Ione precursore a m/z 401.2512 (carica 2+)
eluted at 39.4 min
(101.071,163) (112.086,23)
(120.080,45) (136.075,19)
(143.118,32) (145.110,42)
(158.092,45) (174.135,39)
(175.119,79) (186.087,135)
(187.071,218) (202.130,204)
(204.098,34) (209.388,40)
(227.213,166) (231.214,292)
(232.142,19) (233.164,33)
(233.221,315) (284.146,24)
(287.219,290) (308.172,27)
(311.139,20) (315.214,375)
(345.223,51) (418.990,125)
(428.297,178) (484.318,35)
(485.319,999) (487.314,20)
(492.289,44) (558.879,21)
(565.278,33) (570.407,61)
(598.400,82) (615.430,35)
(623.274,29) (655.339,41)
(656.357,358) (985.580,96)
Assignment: [+144.1021]-GIIGLQG
Estimated confidence: 95%
Calculated mass: 800.4878 Da
Intensity explained: 58%
Bonds covered: 5 of 6
Observed mass: 800.488 Da
Ions assigned:
m/z 204.10: y2
m/z 202.13: b1
m/z 315.21: b2
m/z 428.30: b3
m/z 485.32: b4
m/z 598.40: b5
m/z 186.09: y2-H2O
m/z 187.07: y2-NH3
m/z 174.14: a1
m/z 287.22: a2
m/z 570.41: a5
m/z 101.07: imm(Q)
m/z 145.11: intact tag

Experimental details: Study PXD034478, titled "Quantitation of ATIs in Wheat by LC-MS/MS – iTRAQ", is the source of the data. The study covers Triticum aestivum and Triticum turgidum subsp. durum. Conditions of this sample: material: wholemeal flour (grain); extract: total extractable protein (50% 1-propanol, Tris-HCl, DTT), tryptic peptides; itraq mix: control cultivar (114, 116) and ATI-silenced line (115, 117). For digestion, trypsin was used. The spectra were recorded on Q Exactive HF.